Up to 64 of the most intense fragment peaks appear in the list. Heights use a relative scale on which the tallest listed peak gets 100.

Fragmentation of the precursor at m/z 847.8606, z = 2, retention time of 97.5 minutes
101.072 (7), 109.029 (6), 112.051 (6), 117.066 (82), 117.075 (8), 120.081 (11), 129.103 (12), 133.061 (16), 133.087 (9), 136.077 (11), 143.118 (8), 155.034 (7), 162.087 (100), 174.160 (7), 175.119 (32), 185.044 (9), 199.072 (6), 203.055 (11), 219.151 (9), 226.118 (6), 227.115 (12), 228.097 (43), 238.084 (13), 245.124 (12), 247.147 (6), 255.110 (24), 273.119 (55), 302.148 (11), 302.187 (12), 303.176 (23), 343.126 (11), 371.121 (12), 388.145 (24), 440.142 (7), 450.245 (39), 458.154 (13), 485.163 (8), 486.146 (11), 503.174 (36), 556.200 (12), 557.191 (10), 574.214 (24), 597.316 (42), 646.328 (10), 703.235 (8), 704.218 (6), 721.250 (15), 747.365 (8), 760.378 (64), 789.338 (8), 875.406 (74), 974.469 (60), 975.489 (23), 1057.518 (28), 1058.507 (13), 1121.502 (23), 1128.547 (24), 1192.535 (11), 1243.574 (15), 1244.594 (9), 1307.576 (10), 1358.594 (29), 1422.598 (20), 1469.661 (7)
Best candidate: [Carbamidomethyl]-SQDDAM[Oxidation]VDYFFQR 0.70
Neutral mass: 1693.707 Da
Peak identities: imm(Q) (101.07); a1 (117.07); imm(F) (120.08); imm(Y) (136.08); y1 (175.12); a2 (245.12); b2-H2O (255.11); b2 (273.12); y2 (303.18); b3-NH3 (371.12); b3 (388.15); y3 (450.25); b4-H2O (485.16); b4-NH3 (486.15); b4 (503.17); b5-H2O (556.20); b5-NH3 (557.19); b5 (574.21); y4 (597.32); b6-H2O (703.24); b6-NH3 (704.22); b6 (721.25); y5 (760.38); y6 (875.41); y7 (974.47); y8 (1121.50); y9-CH4SO (1128.55); y9 (1192.54); y10-CH4SO (1243.57); y10 (1307.58); y11-CH4SO (1358.59); y11 (1422.60)

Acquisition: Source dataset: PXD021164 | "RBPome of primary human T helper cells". Sample source (organism): Homo sapiens. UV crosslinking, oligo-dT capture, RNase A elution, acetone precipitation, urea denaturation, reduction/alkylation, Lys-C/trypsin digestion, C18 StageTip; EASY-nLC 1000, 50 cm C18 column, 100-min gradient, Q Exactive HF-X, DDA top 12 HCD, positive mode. Conditions of this sample: material: induced regulatory CD4+ T cells; treatment: UV crosslinking; extract: oligo-dT RNA interactome capture eluate, RNase treated. Protein digestion was performed with trypsin. Precursor fragmentation: HCD.